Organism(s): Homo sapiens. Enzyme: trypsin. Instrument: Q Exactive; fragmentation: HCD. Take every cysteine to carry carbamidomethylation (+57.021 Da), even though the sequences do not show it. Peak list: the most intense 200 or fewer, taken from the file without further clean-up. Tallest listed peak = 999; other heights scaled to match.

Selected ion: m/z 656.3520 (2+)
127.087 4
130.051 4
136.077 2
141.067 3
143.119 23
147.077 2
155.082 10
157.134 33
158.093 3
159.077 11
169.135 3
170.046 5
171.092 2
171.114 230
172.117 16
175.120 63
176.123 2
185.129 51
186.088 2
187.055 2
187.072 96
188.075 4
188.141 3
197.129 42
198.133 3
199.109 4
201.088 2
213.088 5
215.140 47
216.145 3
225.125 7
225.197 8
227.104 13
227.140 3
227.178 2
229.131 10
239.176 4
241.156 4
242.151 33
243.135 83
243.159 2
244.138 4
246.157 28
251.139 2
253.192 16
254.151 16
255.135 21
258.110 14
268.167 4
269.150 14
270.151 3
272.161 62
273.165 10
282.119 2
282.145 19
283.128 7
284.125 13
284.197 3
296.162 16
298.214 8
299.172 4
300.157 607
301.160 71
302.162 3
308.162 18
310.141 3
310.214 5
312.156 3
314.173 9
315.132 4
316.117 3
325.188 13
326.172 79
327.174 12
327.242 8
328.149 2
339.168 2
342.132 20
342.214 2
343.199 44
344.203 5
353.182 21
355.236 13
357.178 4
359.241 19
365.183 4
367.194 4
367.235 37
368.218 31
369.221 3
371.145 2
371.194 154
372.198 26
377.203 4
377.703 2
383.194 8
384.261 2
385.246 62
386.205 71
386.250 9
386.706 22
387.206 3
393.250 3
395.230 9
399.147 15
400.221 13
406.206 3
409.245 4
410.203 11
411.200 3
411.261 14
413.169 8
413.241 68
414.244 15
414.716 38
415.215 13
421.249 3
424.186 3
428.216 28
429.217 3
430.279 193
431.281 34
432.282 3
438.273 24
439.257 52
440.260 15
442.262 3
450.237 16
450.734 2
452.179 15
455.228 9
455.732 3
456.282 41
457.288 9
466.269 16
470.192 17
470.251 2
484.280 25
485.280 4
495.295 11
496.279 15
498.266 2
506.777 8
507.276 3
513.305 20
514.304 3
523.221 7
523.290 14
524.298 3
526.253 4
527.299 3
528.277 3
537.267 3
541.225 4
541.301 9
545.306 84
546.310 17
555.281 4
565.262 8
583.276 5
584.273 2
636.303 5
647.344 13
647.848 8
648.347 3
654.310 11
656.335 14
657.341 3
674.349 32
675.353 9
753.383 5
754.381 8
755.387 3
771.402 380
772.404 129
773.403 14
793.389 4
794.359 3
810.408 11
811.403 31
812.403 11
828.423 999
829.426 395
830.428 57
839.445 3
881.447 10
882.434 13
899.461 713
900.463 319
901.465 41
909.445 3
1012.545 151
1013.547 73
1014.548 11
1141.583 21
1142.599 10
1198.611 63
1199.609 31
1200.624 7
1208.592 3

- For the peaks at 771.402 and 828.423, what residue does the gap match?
  Gap: 57.021 | Match: glycine (G) | Residue mass: 57.021

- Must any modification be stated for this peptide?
  No, nothing to report.

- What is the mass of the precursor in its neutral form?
  Applying (m/z − 1.00728) × 2 yields 1310.689 Da.

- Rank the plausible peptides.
  LGELAGPEDALAR
Probability correct: 99%
Runners-up: -

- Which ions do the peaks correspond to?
  127.087 internal GP-CO, 143.119 a(2), 155.082 internal GP, 157.134 internal LA-CO, 158.093 y(1)-NH3, 159.077 internal GE-CO, 171.114 b(2), 172.117 b(2) iso1, 175.120 y(1), 176.123 y(1) iso1, 185.129 internal LA, 187.072 internal GE, 188.075 internal GE iso1, 199.109 internal PE-CO, 215.140 internal EL-CO, 216.145 internal EL-CO iso1, 225.125 internal EL-H2O, 227.104 internal PE, 229.131 y(2)-NH3, 242.151 internal LAG, 243.135 internal EL, 244.138 internal EL iso1, 246.157 y(2), 272.161 a(3), 273.165 a(3) iso1, 282.145 b(3)-H2O, 284.125 internal GPE, 296.162 internal ELA-H2O, 300.157 b(3), 301.160 b(3) iso1, 302.162 b(3) iso2, 314.173 internal ELA, 316.117 internal EDA, 342.132 internal PED, 342.214 y(3)-NH3, 359.241 y(3), 371.194 internal GELA, 372.198 internal GELA iso1, 377.203 y(7)-H2O++, 377.703 y(7)-H2O++ iso1, 385.246 a(4), 386.205 y(7)++, 386.250 a(4) iso1, 386.706 y(7)++ iso1, 387.206 y(7)++ iso2, 395.230 b(4)-H2O, 406.206 y(8)-NH3++, 413.169 internal PEDA, 413.241 b(4), 414.244 b(4) iso1, 414.716 y(8)++, 415.215 y(8)++ iso1, 430.279 y(4), 431.281 y(4) iso1, 432.282 y(4) iso2, 450.237 y(9)++, 450.734 y(9)++ iso1, 456.282 a(5), 457.288 a(5) iso1, 466.269 b(5)-H2O, 484.280 b(5), 485.280 b(5) iso1, 498.266 y(10)-NH3++, 506.777 y(10)++, 507.276 y(10)++ iso1, 513.305 a(6), 514.304 a(6) iso1, 523.290 b(6)-H2O, 524.298 b(6)-H2O iso1, 526.253 internal PEDAL, 527.299 y(5)-H2O, 528.277 y(5)-NH3, 541.301 b(6), 545.306 y(5), 546.310 y(5) iso1, 647.344 precursor-H2O++, 647.848 precursor-H2O++ iso1, 648.347 precursor-H2O++ iso2, 674.349 y(6), 675.353 y(6) iso1, 754.381 y(7)-NH3, 755.387 y(7)-NH3 iso1, 771.402 y(7), 772.404 y(7) iso1, 773.403 y(7) iso2, 810.408 y(8)-H2O, 811.403 y(8)-NH3, 812.403 y(8)-NH3 iso1, 828.423 y(8), 829.426 y(8) iso1, 830.428 y(8) iso2, 881.447 y(9)-H2O, 899.461 y(9), 900.463 y(9) iso1, 901.465 y(9) iso2, 1012.545 y(10), 1013.547 y(10) iso1, 1014.548 y(10) iso2, 1141.583 y(11), 1198.611 y(12), 1199.609 y(12) iso1

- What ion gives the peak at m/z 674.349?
  Ion: y(6). m/z: 674.349. Corresponds to the last 6 residues (EDALAR), charge 1+.